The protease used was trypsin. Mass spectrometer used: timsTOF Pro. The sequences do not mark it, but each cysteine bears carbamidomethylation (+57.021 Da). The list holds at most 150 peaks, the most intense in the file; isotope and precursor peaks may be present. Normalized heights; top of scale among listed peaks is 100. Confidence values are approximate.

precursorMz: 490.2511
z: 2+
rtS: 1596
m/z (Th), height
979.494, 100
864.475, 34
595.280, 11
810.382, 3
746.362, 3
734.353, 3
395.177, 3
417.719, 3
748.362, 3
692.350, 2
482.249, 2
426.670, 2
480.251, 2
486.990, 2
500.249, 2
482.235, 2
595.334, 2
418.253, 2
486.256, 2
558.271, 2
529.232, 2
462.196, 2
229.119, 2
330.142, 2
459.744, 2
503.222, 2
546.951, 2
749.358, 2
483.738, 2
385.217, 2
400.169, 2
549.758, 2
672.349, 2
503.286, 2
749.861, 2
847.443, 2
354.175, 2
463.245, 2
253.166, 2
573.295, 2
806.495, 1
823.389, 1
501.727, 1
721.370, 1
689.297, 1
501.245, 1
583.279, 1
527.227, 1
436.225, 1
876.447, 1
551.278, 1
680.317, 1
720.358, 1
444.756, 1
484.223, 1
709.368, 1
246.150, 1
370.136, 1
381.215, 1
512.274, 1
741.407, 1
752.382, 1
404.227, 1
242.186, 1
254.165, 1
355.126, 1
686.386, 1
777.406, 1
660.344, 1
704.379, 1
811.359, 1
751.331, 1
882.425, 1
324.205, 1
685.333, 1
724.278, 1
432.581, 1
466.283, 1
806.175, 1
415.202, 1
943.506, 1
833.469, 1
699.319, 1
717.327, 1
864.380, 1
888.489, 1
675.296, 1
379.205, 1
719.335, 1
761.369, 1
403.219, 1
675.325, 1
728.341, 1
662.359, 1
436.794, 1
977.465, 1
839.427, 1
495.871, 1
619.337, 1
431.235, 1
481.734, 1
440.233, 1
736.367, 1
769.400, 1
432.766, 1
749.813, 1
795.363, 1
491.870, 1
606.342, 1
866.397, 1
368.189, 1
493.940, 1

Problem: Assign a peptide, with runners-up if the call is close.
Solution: DIRDTFGR
Estimated confidence: 0.99

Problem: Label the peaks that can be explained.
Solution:
379.205: y3
480.251: y4
595.280: y5
864.475: y7
229.119: b2
385.217: b3
500.249: b4
748.362: b6
734.353: y6-NH3
847.443: y7-NH3
368.189: b3-NH3
482.235: b4-H2O
583.279: b5-H2O
481.734: precursor-NH3++
979.494: precursor